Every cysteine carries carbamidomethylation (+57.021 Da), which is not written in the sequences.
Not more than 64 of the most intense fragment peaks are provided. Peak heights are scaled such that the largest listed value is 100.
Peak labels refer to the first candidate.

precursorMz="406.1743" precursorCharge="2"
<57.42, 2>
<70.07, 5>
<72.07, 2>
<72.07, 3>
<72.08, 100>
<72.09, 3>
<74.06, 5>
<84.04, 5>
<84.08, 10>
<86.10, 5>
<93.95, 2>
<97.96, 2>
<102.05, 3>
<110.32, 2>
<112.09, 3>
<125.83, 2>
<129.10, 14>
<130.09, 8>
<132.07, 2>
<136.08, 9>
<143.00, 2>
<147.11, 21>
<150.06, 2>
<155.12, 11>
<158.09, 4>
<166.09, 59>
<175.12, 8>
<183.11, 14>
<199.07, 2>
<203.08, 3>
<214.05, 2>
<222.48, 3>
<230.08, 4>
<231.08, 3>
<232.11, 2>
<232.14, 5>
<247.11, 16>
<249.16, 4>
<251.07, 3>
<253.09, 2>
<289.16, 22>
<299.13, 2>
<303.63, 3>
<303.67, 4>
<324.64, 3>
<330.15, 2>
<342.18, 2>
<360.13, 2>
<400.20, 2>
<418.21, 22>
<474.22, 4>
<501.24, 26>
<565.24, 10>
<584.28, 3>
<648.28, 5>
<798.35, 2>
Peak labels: y_1 +R 175.12, y_3 +GG 289.16, y_4 +E 418.21, y_5 +M[+15.9949] 565.24, b_2 +VM[+15.9949] 247.11, y_1-17 158.09, y_4-18 400.20, y_5-64 501.24, y_6-64 648.28, b_2-64 183.11, b_3-64 330.15, immonium V 72.08, immonium E-18 84.04, immonium E 102.05, immonium R-17 112.09
Proposed sequence: VM[+15.9949]M[+15.9949]EGGR
P(correct): 99%
Modified residues: oxidation on M2 and oxidation on M3 | Elemental formula: C30H54N10O12S2 | Backbone bonds with an ion: 4 of 6 | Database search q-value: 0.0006 | Neutral mass: 810.334 Da | Order not shown by the fragments: V1-M2

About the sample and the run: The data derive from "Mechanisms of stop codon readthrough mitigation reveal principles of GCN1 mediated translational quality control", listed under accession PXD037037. Species in the dataset: Caenorhabditis elegans and Homo sapiens. Proteins were subjected to digestion with trypsin. Run on Q Exactive HF, fragmented with HCD.